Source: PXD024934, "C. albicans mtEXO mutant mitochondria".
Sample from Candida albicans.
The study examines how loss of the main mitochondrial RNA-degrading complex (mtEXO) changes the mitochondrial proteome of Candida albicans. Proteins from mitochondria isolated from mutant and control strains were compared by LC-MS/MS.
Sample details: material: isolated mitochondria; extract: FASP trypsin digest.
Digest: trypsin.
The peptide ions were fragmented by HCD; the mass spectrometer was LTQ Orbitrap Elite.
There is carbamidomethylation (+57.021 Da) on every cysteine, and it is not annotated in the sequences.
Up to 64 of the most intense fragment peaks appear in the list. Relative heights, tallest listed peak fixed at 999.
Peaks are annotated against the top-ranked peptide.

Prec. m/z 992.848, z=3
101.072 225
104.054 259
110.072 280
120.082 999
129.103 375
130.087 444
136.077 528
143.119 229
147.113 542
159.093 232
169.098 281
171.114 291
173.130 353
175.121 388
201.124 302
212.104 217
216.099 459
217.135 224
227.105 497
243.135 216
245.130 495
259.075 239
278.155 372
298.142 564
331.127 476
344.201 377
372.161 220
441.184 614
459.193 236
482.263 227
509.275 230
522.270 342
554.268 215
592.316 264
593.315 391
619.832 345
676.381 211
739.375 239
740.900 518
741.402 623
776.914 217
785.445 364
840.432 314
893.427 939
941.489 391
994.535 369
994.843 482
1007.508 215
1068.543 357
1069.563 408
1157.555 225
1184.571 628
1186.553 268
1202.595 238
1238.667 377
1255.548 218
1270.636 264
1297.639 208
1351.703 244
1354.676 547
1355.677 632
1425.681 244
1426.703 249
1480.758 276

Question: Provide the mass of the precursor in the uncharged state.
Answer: 2975.522 Da. Working: subtract the proton mass 1.00728 from the m/z, then multiply by 3.

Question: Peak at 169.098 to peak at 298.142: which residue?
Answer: A residue mass of 129.043, that of glutamate (E), matches the observed gap of 129.044.

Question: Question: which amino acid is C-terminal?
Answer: K (lysine).

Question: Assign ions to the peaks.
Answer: y1 = 147.11; y2 = 278.16; y5 = 592.32; y6 = 739.38; y7 = 840.43; y8 = 941.49; y10 = 1184.57; y11 = 1297.64; y12 = 1354.68; y13 = 1425.68; b2 = 169.10; b3 = 298.14; b5 = 482.26; b7 = 785.45; b10 = 1068.54; b12 = 1238.67; b12^2+ = 619.83; b13^2+ = 676.38; b14 = 1480.76; b14^2+ = 740.90; y1-H2O = 129.10; y1-NH3 = 130.09; Imm-Q = 101.07; Imm-M = 104.05; Imm-F = 120.08; b14^2+ isotope = 741.40; y12 isotope = 1355.68

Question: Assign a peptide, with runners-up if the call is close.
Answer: APEALFRPADLGLEAAGIDQTTFNSIMK
Reliability: 99%

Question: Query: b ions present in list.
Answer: b2, b3, b5, b7, b10, b12, b13 and b14.

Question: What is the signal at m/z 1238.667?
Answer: The ion at m/z 1238.667 is b12, corresponding to the first 12 residues (APEALFRPADLG), charge 1+.

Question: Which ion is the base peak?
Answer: m/z 120.082 is due to Imm-F, that is, the immonium ion of phenylalanine.

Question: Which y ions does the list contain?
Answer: y1, y2, y5, y6, y7, y8, y10, y11, y12 and y13.